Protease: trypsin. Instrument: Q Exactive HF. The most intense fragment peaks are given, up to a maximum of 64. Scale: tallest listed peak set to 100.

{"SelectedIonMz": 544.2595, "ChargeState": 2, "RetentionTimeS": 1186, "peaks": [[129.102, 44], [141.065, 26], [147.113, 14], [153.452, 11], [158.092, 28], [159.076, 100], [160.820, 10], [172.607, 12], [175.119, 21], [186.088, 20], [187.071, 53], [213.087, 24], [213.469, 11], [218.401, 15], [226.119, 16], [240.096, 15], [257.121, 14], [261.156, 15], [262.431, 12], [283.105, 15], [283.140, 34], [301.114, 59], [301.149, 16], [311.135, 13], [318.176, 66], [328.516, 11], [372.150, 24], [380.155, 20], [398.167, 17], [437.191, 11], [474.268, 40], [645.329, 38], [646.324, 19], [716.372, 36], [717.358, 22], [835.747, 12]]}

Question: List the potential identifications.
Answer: DANAAGNGVGNK (confidence 99%)

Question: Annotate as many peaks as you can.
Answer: y1-H2O at 129.102 | y1 at 147.113 | internal AN-CO at 158.092 | a2 at 159.076 | internal AN at 186.088 | b2 at 187.071 | y2 at 261.156 | b3-H2O at 283.105 | b3 at 301.114 | y3-NH3 at 301.149 | y3 at 318.176 | b4 at 372.150 | y5 at 474.268 | y7 at 645.329 | y8 at 716.372

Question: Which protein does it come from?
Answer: Hydrophobin (ALT_6773, A0AAN5YI07, Aspergillus lentulus), residues 23 to 34.